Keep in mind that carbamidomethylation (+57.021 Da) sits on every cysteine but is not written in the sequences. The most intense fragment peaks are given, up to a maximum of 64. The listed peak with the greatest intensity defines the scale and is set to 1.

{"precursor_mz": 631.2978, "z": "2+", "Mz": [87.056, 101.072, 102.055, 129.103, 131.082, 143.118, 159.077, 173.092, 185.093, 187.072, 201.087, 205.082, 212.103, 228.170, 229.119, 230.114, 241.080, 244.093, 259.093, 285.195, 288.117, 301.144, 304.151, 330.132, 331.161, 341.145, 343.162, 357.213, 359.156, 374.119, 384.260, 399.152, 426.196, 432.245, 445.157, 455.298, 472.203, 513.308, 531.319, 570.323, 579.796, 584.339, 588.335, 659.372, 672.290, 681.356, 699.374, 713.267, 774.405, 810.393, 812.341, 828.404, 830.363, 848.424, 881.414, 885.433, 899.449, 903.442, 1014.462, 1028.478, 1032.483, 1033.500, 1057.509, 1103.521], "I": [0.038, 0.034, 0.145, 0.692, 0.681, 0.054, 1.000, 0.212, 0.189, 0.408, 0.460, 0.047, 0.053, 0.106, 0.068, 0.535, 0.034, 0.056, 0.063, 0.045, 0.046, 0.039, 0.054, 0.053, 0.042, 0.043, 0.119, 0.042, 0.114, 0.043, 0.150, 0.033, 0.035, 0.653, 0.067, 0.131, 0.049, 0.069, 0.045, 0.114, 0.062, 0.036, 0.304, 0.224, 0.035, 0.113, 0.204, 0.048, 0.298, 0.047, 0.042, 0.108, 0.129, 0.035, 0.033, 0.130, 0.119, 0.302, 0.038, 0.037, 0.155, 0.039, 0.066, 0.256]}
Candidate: SAAEEDAGVKVEG
Assignment confidence: firm, 99%
Molecular formula: C51H84N14O23
Precursor error: -1.8 ppm
Share of listed intensity explained: 76%
Source protein: Isochorismatase family protein family (BJF96_g991, A0AA45AQY0)
Location: 968-980
Taxon: Verticillium dahliae
Precursor neutral mass: 1260.581 Da
Order not shown by the fragments: S1-A2, E12-G13
Interpreted peaks:
205.082,y2
304.151,y3
432.245,y4
531.319,y5
588.335,y6
659.372,y7
774.405,y8
903.442,y9
1032.483,y10
1103.521,y11
159.077,b2
230.114,b3
359.156,b4
1057.509,b11
187.072,y2-H2O
513.308,y5-H2O
570.323,y6-H2O
885.433,y9-H2O
212.103,b3-H2O
341.145,b4-H2O
713.267,b8-H2O
812.341,b9-H2O
131.082,a2
331.161,a4
173.092,internal AE-CO
201.087,internal AE
228.170,internal VK
229.119,internal VE
241.080,internal EE-H2O
244.093,internal DAG
259.093,internal EE
285.195,internal GVK
330.132,internal AEE
343.162,internal DAGV
357.213,internal KVE
374.119,internal EED
384.260,internal GVKV
445.157,internal AEED
102.055,immonium E

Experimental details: The sample is from Verticillium dahliae JR2. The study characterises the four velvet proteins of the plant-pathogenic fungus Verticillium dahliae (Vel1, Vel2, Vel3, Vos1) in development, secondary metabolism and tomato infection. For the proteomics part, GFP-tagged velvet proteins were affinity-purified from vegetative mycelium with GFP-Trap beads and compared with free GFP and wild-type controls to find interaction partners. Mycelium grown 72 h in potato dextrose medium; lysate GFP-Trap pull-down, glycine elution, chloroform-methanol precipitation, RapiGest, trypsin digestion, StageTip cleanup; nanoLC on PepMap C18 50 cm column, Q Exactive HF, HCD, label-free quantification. Sample conditions: strain: JR2; material: mycelium; medium: potato dextrose medium; time: 72 h growth; extract: GFP-Trap affinity pull-down. Protease used: trypsin. Recorded on Q Exactive HF. Peaks come from MaxQuant's processed lists, in which most multiply charged fragments are given as 1+.